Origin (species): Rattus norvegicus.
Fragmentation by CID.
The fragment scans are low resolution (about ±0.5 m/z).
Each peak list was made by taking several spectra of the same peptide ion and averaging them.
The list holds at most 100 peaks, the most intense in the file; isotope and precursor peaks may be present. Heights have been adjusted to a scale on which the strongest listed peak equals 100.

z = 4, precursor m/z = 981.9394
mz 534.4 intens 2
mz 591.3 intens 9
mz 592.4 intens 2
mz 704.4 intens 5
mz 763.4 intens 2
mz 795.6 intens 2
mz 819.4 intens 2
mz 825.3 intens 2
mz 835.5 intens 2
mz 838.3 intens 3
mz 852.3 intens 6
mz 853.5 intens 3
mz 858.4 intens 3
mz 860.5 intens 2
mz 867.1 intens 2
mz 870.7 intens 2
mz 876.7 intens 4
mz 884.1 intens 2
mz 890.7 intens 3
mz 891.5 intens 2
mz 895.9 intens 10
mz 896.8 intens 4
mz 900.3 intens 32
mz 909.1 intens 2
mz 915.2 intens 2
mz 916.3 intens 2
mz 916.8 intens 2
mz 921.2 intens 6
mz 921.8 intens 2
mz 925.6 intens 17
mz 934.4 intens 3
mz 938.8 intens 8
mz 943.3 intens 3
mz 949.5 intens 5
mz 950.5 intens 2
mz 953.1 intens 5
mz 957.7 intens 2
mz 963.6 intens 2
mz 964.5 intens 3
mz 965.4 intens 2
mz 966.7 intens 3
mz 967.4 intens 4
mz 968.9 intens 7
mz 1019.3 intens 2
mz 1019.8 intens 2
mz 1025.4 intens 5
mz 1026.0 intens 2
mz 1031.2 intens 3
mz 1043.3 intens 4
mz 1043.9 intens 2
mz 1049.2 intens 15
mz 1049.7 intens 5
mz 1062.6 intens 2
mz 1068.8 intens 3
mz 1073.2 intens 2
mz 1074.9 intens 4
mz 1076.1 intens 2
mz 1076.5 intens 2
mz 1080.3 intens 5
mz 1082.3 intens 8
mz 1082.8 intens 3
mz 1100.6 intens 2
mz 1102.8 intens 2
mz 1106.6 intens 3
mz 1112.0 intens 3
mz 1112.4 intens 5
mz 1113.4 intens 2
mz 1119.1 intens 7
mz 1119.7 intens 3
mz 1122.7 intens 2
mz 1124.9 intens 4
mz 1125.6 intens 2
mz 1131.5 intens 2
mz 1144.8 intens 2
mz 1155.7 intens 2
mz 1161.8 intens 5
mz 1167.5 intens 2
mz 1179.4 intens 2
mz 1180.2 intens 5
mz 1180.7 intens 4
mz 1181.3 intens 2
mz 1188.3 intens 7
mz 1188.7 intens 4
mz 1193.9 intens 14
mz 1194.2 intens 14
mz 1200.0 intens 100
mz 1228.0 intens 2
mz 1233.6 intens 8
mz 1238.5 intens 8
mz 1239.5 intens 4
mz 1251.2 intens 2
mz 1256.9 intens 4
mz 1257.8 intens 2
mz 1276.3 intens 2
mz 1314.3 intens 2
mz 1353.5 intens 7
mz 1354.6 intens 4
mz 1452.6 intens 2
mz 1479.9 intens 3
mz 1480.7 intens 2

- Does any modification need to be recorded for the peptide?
  None to report.

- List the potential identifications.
  1. VGATPQQVADSEDDHSEGGLVENHVDGTMNMLGGSSAGR (99%)

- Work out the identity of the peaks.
  y7 at 591.3, y7 13C at 592.4, y8 at 704.4, b10 at 967.4, y31+++ at 1049.2, y35-H2O+++ or y35-NH3+++ at 1193.9, y35+++ at 1200.0, y36+++ at 1233.6, y13 at 1238.5, y13 13C at 1239.5, y14 at 1353.5, y14 13C at 1354.6

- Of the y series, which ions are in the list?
  y7, y8, y13, y14, y31, y35 and y36.